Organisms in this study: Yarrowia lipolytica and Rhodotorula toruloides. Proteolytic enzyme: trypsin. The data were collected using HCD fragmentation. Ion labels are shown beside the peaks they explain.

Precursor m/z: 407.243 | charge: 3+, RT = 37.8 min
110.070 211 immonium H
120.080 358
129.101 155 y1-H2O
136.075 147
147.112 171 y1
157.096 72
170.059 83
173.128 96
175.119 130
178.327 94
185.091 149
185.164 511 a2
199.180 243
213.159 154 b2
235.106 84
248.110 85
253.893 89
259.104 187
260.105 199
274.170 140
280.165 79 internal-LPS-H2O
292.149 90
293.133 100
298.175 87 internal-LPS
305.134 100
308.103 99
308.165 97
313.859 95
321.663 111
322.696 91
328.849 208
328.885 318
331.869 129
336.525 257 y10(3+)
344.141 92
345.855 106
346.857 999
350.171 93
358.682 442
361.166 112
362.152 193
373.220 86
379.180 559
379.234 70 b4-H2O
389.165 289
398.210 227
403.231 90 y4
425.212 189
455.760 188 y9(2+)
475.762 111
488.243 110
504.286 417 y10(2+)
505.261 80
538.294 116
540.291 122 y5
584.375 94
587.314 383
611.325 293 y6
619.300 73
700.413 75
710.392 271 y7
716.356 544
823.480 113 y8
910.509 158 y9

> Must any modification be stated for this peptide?
No, none to report.

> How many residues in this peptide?
Peptide length = 12 residues.

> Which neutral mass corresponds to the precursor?
1218.707 Da; that is (m/z − 1.00728) times 3.

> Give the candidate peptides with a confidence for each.
VLPSIVAHGQAK, 0.99